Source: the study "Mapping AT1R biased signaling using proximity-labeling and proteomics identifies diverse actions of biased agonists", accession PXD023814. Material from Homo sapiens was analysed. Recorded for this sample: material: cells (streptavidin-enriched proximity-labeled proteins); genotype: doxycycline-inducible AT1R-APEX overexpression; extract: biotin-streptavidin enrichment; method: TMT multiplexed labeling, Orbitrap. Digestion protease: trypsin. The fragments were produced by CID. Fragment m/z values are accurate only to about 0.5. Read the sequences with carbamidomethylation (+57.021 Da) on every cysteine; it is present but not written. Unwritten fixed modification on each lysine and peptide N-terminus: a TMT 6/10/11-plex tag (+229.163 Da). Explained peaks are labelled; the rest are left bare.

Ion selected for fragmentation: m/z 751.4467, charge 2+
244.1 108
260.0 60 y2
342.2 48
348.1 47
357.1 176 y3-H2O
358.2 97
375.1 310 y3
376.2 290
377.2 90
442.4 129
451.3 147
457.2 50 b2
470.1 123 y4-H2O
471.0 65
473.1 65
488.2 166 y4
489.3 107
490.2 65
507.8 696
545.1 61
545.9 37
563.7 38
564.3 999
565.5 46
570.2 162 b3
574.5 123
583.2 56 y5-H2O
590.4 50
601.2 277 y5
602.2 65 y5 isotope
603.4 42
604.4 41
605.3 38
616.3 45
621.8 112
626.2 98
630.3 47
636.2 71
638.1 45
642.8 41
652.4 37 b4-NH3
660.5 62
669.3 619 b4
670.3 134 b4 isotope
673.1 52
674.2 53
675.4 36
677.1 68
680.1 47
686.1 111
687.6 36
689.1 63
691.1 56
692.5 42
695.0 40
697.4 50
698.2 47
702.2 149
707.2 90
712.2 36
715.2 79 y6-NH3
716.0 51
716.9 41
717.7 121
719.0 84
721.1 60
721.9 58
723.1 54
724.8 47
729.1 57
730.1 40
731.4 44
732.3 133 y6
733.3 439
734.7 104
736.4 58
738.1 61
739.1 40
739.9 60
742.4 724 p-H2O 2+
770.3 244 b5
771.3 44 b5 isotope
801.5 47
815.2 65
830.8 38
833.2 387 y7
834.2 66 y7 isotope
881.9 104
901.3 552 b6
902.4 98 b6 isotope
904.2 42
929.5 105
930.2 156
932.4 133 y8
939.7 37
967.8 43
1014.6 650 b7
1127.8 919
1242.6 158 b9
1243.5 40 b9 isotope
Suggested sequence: NLLVTMLIDQL
Certainty: firm
Explained intensity: 41%
Bond coverage: 8 of 10
Taxon: Homo sapiens
Specificity: one end was not made by the enzyme